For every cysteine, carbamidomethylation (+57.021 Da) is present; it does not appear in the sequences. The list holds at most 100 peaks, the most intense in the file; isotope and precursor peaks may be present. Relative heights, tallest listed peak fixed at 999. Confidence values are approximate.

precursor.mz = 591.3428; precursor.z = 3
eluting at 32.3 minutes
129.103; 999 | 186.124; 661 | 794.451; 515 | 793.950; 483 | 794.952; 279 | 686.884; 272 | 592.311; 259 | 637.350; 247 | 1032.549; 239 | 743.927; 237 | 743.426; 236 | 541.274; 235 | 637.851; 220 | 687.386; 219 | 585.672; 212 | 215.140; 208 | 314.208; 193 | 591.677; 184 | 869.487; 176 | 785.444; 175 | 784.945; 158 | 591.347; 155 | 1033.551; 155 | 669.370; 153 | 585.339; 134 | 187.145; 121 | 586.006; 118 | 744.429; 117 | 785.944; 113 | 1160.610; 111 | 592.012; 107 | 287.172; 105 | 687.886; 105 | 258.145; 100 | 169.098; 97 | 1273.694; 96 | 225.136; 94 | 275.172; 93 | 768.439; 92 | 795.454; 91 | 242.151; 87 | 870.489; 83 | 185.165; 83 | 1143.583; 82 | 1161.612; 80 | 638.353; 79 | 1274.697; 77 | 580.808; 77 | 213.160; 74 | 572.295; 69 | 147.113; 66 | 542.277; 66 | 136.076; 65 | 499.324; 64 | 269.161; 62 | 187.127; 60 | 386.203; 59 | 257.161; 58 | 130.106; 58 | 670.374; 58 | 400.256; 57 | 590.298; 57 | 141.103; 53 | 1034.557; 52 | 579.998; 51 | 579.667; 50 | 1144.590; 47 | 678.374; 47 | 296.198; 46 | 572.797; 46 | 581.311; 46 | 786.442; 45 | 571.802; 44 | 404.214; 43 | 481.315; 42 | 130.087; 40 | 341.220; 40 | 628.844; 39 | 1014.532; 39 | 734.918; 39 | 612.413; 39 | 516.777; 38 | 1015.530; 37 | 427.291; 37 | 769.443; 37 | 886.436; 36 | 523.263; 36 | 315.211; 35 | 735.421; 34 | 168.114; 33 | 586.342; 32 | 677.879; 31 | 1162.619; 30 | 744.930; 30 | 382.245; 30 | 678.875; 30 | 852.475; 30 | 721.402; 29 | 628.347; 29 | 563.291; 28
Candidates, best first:
- GKTLVIQYTVKHEQK (99%)
Mods: none | Molecular formula: C80H134N22O23 | Protein match: Calreticulin-3 (CALR3, Q96L12) | Residues: 88-102 | Protein's organism: Homo sapiens | Order not fixed by the main ion series: G1-K2
Peak assignments: y1 = 147.11, y2 = 275.17, y3 = 404.21, y4 = 541.27, y5 = 669.37, y6 = 768.44, y7 = 869.49, y8 = 1032.55, y8^2 = 516.78, y9 = 1160.61, y9^2 = 580.81, y10 = 1273.69, y10^2 = 637.35, y11^2 = 686.88, y12^2 = 743.43, y13^2 = 793.95, b2 = 186.12, b3 = 287.17, b4 = 400.26, b5 = 499.32, b6 = 612.41, y1-18 = 129.10, y1-17 = 130.09, y2-18 = 257.16, y2-17 = 258.15, y3-18 = 386.20, y4-18 = 523.26, y8-18 = 1014.53, y9-17 = 1143.58, y9-18^2 = 571.80, y9-17^2 = 572.30, y10-18^2 = 628.35, y11-18^2 = 677.88, y11-17^2 = 678.37, y12-17^2 = 734.92, y13-18^2 = 784.95, y13-17^2 = 785.44, b2-18 = 168.11, b2-17 = 169.10, b3-18 = 269.16, b4-18 = 382.25, b5-18 = 481.32, parent-18^3 = 585.34, internal LV-28 = 185.17, internal TL-28 = 187.15, internal LV = 213.16, internal TL = 215.14, internal IQ = 242.15, internal TLV-18 = 296.20, internal TLV = 314.21, internal VIQ = 341.22, internal TLVI = 427.29, Y immonium = 136.08, y1-18 M+1 = 130.11, b2 M+1 = 187.13, internal TLV M+1 = 315.21, y4 M+1 = 542.28, y9-17^2 M+1 = 572.80, y9^2 M+1 = 581.31, parent-18^3 M+1 = 585.67, parent-18^3 M+2 = 586.01, parent-18^3 M+3 = 586.34, y10-18^2 M+1 = 628.84, y10^2 M+1 = 637.85, y10^2 M+2 = 638.35, y5 M+1 = 670.37, y11-17^2 M+1 = 678.88, y11^2 M+1 = 687.39, y11^2 M+2 = 687.89, y12-17^2 M+1 = 735.42, y12^2 M+1 = 743.93, y12^2 M+2 = 744.43, y12^2 M+3 = 744.93, y6 M+1 = 769.44, y13-17^2 M+1 = 785.94, y13-17^2 M+2 = 786.44, y13^2 M+1 = 794.45, y13^2 M+2 = 794.95, y13^2 M+3 = 795.45, y7 M+1 = 870.49, y8-18 M+1 = 1015.53, y8 M+1 = 1033.55, y8 M+2 = 1034.56, y9-17 M+1 = 1144.59, y9 M+1 = 1161.61, y9 M+2 = 1162.62, y10 M+1 = 1274.70

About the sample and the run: The origin of the sample is Homo sapiens. The enzyme used for digestion was trypsin. Frag. method: HCD.